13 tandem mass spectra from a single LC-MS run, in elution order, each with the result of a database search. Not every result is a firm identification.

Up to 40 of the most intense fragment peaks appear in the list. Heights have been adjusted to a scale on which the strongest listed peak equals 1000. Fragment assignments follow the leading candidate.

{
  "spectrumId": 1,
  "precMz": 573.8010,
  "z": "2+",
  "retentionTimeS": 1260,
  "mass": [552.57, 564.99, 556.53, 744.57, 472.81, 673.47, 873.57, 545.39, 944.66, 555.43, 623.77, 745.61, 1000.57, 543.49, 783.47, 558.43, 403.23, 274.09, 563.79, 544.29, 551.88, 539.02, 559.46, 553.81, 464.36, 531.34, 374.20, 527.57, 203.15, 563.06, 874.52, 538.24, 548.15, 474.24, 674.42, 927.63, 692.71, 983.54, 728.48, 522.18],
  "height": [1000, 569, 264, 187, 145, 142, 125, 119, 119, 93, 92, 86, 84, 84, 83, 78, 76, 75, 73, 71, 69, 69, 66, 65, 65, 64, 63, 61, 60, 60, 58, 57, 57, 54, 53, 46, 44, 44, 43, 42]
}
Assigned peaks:
ion	m/z
y3	374.20
y4	545.39
y5	673.47
y6	744.57
y7	873.57
y8	944.66
y8 2+	472.81
b2	203.15
b3	274.09
b4	403.23
b5	474.24
b9	1000.57
y8-NH3	927.63
b9-NH3	983.54
prec-H2O 2+	564.99
y5 isotope	674.42
y6 isotope	745.61
y7 isotope	874.52
Candidate peptides:
  MAAEAQK[+43.0058]QVK, probability 90%
Chemical formula: C47H83N15O16S
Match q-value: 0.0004

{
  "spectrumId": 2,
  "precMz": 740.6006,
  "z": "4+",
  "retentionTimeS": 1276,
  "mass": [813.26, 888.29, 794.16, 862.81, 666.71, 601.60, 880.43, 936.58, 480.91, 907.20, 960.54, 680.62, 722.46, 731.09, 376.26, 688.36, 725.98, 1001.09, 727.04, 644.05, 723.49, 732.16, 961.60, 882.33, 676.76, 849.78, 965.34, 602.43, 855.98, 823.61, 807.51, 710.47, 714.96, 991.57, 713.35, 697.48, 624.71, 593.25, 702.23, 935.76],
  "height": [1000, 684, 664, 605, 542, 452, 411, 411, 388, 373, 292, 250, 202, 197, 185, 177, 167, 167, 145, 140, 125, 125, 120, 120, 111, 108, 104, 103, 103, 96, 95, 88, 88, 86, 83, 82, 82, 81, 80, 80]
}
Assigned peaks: nothing assigned
Candidate peptides: not identified

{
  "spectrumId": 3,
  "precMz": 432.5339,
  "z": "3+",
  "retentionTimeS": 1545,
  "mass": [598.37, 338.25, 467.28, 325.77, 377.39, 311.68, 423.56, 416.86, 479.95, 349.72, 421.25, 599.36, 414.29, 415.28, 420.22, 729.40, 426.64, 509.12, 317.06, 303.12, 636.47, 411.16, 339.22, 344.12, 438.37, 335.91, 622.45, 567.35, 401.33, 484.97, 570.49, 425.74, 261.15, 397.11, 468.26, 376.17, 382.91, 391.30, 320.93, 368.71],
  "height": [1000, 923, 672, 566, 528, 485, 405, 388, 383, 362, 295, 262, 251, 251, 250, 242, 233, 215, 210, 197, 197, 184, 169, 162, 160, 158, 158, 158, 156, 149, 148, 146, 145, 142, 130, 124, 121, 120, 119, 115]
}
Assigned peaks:
ion	m/z
y2	338.25
y3	467.28
y4	598.37
y5	729.40
y7 2+	484.97
b5	567.35
b6 2+	349.72
b7 2+	415.28
b8 2+	479.95
b4-H2O	438.37
y3 isotope	468.26
y4 isotope	599.36
Candidate peptides:
  QAKQE[-18.0106]MMEYR, probability 70%

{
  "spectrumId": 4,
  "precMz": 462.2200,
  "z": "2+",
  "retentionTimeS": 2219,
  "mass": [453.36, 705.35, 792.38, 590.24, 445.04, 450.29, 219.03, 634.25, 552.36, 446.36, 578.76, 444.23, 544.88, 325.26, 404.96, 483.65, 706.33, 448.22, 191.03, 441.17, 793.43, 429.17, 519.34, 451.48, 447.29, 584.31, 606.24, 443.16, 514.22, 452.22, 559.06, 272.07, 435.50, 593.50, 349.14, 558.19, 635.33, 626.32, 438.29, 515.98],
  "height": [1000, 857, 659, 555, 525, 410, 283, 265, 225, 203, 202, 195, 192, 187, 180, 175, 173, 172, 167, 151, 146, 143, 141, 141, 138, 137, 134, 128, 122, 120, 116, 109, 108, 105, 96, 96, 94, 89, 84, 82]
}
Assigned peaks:
ion	m/z
y3	448.22
y4	519.34
y5	634.25
y6	705.35
y7	792.38
b2	219.03
b4	404.96
b3-H2O	272.07
a2	191.03
prec-H2O 2+	453.36
y5 isotope	635.33
y6 isotope	706.33
y7 isotope	793.43
Candidate peptides:
  MSADAM[+57.0215]LK, probability 60%
  MSADAMLK[+57.0215], probability 10%

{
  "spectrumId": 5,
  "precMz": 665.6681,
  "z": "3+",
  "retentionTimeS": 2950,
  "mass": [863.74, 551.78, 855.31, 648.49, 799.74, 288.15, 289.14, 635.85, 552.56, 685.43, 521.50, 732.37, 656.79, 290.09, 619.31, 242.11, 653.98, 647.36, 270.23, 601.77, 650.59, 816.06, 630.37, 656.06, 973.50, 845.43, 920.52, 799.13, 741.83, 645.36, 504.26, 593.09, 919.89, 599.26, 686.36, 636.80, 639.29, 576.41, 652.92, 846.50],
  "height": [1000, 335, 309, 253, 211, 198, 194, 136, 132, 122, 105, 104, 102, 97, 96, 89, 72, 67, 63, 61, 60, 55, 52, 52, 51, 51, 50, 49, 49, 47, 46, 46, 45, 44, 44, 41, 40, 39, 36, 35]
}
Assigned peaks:
ion	m/z
y10 2+	521.50
y12 2+	635.85
y13 2+	685.43
y14 2+	741.83
y15 2+	799.74
y16 2+	863.74
y17 2+	919.89
b2	270.23
y6-H2O	639.29
a2	242.11
Candidate peptides:
  [+57.0215]-VLQDLVNDGPDDRPAGTR, probability 35%

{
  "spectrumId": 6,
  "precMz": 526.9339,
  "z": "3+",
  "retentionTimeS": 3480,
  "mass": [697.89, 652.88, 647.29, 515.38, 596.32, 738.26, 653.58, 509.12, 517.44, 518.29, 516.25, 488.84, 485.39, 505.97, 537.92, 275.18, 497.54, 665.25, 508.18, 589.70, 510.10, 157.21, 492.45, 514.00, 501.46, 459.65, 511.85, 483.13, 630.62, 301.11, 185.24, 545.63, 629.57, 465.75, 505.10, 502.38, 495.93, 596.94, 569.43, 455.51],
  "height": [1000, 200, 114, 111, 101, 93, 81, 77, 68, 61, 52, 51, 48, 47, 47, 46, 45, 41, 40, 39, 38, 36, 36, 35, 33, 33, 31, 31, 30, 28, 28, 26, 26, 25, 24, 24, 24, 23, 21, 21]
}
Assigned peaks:
ion	m/z
y2	275.18
y4	517.44
y11 2+	647.29
y12 2+	697.89
b2	185.24
b11 2+	596.32
b12 2+	652.88
a2	157.21
a6	515.38
Candidate peptides:
  AITDAAM[+57.0215]MAEELKK, probability 15%
  AITDAAMM[+57.0215]AEELKK, probability 15%
  AITDAAMMAE[+57.0215]ELKK, probability 5%

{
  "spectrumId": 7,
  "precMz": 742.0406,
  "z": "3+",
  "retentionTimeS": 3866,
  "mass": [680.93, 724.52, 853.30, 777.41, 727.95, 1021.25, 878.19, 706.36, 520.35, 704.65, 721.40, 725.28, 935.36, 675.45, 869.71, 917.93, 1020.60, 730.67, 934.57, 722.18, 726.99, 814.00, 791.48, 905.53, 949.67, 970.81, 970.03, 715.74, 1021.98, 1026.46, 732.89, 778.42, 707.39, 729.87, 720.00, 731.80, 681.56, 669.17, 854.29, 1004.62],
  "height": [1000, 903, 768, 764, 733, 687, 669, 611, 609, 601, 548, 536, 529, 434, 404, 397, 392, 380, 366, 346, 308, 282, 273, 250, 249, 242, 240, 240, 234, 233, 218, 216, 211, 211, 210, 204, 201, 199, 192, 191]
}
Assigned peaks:
ion	m/z
y4	520.35
y6	706.36
y7	777.41
y8	905.53
y14 2+	814.00
y15 2+	878.19
y16 2+	934.57
y17 2+	970.03
y18 2+	1020.60
y18 3+	680.93
y19 3+	704.65
b13 2+	724.52
b16 2+	853.30
b17 2+	917.93
y6 isotope	707.39
y7 isotope	778.42
Candidate peptides:
  LATALQKLEEAEKAADESER and a sodium ion in place of a proton (+21.982 Da), position not fixed by the fragments, probability 90%

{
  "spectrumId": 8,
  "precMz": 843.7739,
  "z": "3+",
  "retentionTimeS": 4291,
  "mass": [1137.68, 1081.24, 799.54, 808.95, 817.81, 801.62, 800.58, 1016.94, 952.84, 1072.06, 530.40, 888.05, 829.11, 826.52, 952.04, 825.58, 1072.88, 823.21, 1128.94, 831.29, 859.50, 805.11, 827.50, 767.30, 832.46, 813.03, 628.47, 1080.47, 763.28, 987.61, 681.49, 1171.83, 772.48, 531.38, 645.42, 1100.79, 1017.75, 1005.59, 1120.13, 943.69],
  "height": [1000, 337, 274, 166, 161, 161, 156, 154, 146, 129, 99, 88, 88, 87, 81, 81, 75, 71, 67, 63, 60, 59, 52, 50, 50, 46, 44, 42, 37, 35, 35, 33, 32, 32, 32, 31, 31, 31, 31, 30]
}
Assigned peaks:
ion	m/z
y9	1005.59
y16 2+	952.04
y17 2+	1016.94
y18 2+	1080.47
Candidate peptides:
  [+57.0215]-AKLQEEIQLREEAENNLAAFR, probability 25%
  AK[+57.0215]LQEEIQLREEAENNLAAFR, probability 10%

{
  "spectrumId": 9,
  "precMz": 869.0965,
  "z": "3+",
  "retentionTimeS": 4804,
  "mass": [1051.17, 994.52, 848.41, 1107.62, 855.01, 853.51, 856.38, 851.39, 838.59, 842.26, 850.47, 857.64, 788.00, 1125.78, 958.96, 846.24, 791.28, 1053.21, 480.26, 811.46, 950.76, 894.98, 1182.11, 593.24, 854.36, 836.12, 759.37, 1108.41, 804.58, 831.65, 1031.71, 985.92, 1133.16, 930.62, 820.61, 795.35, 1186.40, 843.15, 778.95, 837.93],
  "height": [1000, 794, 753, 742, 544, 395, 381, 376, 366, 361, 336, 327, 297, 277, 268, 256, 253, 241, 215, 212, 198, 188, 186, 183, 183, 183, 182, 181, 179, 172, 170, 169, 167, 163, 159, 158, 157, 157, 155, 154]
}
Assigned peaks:
ion	m/z
y13 2+	759.37
y14 2+	788.00
y15 2+	838.59
y16 2+	894.98
y17 2+	958.96
y18 2+	994.52
y19 2+	1051.17
y20 2+	1107.62
y21 2+	1186.40
y21 3+	791.28
b8	930.62
b9	1031.71
b22 3+	820.61
y14-H2O 2+	778.95
Candidate peptides:
  SFR[+0.9840]ILAQITGTEHLTESENDNTK, probability 40%

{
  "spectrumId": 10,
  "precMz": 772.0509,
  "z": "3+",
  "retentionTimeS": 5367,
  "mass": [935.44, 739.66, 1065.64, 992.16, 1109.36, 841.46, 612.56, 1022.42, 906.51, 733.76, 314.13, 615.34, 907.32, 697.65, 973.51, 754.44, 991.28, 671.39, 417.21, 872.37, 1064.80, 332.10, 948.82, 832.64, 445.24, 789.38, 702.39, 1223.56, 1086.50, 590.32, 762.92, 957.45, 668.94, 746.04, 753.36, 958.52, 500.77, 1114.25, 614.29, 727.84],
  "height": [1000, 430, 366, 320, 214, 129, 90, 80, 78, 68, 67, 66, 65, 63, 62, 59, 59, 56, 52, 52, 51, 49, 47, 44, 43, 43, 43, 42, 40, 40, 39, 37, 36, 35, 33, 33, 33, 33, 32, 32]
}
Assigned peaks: nothing assigned
Candidate peptides: no reliable match

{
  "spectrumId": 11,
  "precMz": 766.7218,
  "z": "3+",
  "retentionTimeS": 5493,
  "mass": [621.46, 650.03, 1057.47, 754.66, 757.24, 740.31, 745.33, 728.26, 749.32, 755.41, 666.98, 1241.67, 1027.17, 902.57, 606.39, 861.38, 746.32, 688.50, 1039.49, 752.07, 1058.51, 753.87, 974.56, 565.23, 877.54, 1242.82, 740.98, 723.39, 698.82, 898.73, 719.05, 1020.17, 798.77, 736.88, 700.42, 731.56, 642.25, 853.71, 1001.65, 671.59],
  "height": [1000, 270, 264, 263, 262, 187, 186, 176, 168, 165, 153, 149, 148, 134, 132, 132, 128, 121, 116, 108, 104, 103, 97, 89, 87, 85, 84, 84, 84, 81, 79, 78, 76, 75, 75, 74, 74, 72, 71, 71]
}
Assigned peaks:
ion	m/z
y5	688.50
y7	902.57
y10	1241.67
y10 2+	621.46
b8	1057.47
b11 2+	698.82
b16 2+	1020.17
b8-H2O	1039.49
b8 isotope	1058.51
y10 isotope	1242.82
Candidate peptides:
  EVK[+57.0215]QQEEEPEIDVWELLK, probability 10%
  [+57.0215]-EVKQQEEEPEIDVWELLK, probability 10%
  EVKQQEEE[+57.0215]PEIDVWELLK, probability 5%

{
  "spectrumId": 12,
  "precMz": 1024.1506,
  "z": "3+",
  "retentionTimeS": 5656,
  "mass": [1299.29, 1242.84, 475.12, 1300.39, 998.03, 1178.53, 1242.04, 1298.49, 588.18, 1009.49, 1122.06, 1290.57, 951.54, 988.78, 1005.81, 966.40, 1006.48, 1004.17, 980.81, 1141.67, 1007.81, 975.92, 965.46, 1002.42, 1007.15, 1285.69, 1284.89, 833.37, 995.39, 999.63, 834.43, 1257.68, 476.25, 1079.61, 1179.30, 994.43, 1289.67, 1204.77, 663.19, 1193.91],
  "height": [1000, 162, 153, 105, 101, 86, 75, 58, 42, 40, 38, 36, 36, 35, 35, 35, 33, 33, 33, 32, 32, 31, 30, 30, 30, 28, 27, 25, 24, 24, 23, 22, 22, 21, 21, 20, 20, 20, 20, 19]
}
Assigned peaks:
ion	m/z
y4	475.12
y5	588.18
y10	1141.67
y21 2+	1204.77
b5	663.19
b7	833.37
b16 2+	965.46
b20 2+	1178.53
b21 2+	1242.04
y4 isotope	476.25
Candidate peptides:
  YREVN[+0.9840]GLPIMESNYFDPSKIQLPEDD, probability 85%
Chemical formula: C136H204N32O47S

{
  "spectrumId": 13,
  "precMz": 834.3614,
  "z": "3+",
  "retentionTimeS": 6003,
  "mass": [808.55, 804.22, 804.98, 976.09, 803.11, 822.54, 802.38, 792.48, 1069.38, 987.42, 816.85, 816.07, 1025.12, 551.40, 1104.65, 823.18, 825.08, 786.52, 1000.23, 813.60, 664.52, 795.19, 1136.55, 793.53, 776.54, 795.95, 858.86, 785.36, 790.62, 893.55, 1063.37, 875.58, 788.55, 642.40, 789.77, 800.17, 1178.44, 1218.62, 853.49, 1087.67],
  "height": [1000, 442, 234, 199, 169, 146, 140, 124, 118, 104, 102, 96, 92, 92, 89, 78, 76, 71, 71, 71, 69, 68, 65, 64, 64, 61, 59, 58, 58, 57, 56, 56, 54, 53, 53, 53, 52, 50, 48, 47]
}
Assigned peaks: nothing assigned
Candidate peptides: not identified

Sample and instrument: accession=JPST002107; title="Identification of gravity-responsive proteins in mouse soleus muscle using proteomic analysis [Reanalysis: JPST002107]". Organism: Mus musculus. Recorded for this sample: strain: C57BL/6J; material: soleus muscle; treatment: hypergravity. Proteins were cut into peptides with trypsin. Measured on LTQ Orbitrap Elite. Expect fragment mass errors of up to 0.5 m/z.